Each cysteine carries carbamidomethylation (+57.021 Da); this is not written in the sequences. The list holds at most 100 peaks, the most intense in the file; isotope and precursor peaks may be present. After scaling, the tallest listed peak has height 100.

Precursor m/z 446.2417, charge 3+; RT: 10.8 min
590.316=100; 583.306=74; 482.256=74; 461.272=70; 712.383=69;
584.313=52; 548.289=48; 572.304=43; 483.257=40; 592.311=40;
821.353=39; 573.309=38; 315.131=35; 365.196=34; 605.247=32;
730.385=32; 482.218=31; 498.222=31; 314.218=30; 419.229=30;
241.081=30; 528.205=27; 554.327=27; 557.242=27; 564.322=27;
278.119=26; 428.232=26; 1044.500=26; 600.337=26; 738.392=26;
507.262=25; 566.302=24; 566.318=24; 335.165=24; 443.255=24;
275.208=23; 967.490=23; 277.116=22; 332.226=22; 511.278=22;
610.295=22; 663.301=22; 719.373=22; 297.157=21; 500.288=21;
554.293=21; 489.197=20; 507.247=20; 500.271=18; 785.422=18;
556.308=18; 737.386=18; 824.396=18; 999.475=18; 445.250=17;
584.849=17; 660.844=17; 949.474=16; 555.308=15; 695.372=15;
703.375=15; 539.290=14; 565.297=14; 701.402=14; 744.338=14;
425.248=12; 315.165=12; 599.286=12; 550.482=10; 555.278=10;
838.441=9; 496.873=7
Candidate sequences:
1. QIKETFEEGKK [very strong, 99%]
Molecular formula: C59H97N15O20; Calculated mass: 1335.7034 Da; Error: -0.1 ppm; Bond coverage: 7 of 10; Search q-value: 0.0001; Protein: Lysine--tRNA ligase (lysS, A0A1M6S5N8); Protein's organism: Flavobacterium johnsoniae; Residues whose order the peaks leave open: Q1-I2, K3-E4
Matched peaks:
  275.208 y2
  297.157 internal EGK-18
  314.218 y3-18
  315.165 internal EGK
  332.226 y3
  461.272 y4
  539.290 y9-18^2+
  548.289 y9^2+
  572.304 y5-18
  583.306 b5-17
  584.313 b5-17 isotope
  590.316 y5
  600.337 b5
  719.373 y6-18
  730.385 b6-17
  737.386 y6
  838.441 y7
  949.474 y8-18
  1044.500 b9-18

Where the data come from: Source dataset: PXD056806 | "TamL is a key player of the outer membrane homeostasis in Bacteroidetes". The origin of the sample is Flavobacterium johnsoniae. Sample details: medium: CYE medium. Digestion enzyme: trypsin. The measurements were made on timsTOF Pro.